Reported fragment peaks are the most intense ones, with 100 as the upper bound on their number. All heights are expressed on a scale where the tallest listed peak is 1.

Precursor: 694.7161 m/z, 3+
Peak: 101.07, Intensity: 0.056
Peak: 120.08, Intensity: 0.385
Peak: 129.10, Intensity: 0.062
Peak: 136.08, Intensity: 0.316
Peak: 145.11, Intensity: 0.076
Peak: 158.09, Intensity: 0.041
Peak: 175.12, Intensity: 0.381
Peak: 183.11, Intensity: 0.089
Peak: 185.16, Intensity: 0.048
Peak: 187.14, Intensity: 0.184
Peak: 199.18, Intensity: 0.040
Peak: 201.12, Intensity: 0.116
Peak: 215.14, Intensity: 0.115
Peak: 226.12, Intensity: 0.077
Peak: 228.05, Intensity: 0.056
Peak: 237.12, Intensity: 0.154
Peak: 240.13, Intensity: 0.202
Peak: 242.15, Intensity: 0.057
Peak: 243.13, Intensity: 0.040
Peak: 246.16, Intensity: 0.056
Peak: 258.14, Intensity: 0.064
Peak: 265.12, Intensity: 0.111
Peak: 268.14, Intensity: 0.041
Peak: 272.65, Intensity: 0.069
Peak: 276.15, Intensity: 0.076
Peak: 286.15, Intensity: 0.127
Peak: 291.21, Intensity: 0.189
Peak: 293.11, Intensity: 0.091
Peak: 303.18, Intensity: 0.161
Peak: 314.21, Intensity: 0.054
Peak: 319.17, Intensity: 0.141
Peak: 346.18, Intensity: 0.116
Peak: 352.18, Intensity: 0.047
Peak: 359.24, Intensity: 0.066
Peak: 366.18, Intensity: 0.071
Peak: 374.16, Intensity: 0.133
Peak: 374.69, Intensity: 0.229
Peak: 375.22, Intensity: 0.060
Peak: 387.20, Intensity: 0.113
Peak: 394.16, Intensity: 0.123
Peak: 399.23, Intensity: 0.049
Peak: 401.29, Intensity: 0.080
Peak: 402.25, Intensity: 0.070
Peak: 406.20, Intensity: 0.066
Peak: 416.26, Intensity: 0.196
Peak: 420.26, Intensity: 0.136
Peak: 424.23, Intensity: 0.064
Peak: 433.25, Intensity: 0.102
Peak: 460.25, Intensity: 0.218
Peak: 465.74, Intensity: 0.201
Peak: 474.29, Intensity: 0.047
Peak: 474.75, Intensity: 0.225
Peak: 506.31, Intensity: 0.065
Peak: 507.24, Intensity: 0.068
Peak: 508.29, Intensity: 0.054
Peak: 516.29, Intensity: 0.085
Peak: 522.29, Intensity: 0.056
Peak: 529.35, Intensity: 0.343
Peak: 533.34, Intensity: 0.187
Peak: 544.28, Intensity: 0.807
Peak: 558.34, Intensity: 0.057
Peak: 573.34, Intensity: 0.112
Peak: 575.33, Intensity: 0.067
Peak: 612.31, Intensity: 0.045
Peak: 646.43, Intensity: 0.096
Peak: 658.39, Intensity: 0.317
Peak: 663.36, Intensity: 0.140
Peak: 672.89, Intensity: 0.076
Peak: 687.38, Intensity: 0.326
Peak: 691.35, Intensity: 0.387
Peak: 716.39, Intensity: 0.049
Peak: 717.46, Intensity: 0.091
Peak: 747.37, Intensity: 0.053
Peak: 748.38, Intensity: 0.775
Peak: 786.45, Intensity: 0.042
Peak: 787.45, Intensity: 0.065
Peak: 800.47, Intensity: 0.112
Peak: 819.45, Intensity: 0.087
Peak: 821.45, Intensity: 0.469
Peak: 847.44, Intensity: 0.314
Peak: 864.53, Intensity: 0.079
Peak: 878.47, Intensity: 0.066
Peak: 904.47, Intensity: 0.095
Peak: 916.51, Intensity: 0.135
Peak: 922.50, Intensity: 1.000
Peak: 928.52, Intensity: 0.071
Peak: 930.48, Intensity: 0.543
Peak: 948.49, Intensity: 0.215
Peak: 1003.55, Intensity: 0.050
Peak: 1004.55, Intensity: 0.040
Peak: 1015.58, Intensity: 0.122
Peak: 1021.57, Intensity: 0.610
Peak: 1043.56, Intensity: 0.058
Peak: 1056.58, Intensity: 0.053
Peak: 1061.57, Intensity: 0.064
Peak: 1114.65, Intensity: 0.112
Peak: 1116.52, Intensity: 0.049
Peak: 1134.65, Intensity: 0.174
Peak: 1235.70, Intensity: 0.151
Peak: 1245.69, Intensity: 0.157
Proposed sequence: [iTRAQ4plex]-SSPQFGVTLVTYELLQR, 99%
Formula: C92[13C]3H152N23[15N]O28
Precursor error: -0.7 ppm
Intensity explained: 67%
Species: Mus musculus
Observed mass: 2081.126 Da
Stretches of unproven order: S1-S2, P3-Q4
What each peak is: 175.12 y1 | 303.18 y2 | 416.26 y3 | 529.35 y4 | 658.39 y5 | 821.45 y6 | 922.50 y7 | 1021.57 y8 | 1134.65 y9 | 1235.70 y10 | 319.17 b2 | 544.28 b4 | 691.35 b5 | 748.38 b6 | 847.44 b7 | 948.49 b8 | 1061.57 b9 | 158.09 y1-NH3 | 286.15 y2-NH3 | 399.23 y3-NH3 | 1003.55 y8-H2O | 1004.55 y8-NH3 | 930.48 b8-H2O | 1043.56 b9-H2O | 516.29 a4 | 663.36 a5 | 819.45 a7 | 183.11 int. VT-H2O | 187.14 int. TL-CO | 201.12 int. VT | 215.14 int. TL | 226.12 int. PQ | 237.12 int. TY-CO | 240.13 int. GVT-H2O | 242.15 int. LQ | 243.13 int. EL | 258.14 int. GVT | 265.12 int. TY | 293.11 int. YE | 314.21 int. VTL | 394.16 int. TYE | 406.20 int. YEL | 507.24 int. TYEL | 101.07 immonium Q | 120.08 immonium F | 136.08 immonium Y | 145.11 tag ion

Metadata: The sample was prepared from Mus musculus. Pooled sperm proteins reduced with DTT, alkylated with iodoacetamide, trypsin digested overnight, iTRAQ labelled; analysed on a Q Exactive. Sample details: material: sperm; itraq mix: Cmtm4 knockout and wild type. Protein cleavage by trypsin. What were the spectra measured on? Q Exactive.